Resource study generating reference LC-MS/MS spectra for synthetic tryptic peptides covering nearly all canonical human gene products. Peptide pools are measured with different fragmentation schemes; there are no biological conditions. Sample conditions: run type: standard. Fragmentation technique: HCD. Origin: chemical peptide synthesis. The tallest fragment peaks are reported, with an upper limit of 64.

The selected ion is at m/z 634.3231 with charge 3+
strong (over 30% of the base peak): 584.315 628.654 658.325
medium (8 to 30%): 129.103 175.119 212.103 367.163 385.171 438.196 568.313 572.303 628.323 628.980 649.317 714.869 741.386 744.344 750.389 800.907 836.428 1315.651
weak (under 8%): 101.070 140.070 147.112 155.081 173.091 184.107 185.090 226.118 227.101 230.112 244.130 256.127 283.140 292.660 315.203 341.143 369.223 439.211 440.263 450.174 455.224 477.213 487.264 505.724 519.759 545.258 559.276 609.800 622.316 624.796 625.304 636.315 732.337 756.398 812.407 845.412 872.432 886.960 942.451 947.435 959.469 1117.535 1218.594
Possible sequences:
  QTATALPTGTSKC[Carbamidomethyl]PPSQR (prob. 0.99)
Error: +0.1 ppm | Bonds covered: 14 of 17
Fragment assignments: 101.07 a1+ | 155.08 internal TA-H2O | 173.09 internal TA | 175.12 y1+ | 185.09 internal PS | 212.10 b2-H2O+ | 226.12 internal ATA-H2O | 230.11 b2+ | 244.13 internal ATA | 256.13 internal PTG | 283.14 b3-H2O+ | 292.66 y5++ | 385.17 b4-NH3+ | 455.22 b5-H2O+ | 477.21 internal TSKC[Carbamidomethyl] | 487.26 y4+ | 559.28 y10++ | 568.31 b6-H2O+ | 572.30 internal PTGTSK | 584.32 y5+ | 609.80 y11++ | 628.32 p-H2O+++ | 628.65 p-NH3+++ | 649.32 y12-H2O++ | 658.33 y12++ | 714.87 y13++ | 741.39 y14-H2O++ | 744.34 y6+ | 750.39 y14++ | 800.91 y15++ | 836.43 y16++ | 872.43 y7+ | 886.96 y17++ | 942.45 y8-NH3+ | 959.47 y8+ | 1117.54 y10+ | 1218.59 y11+ | 1315.65 y12+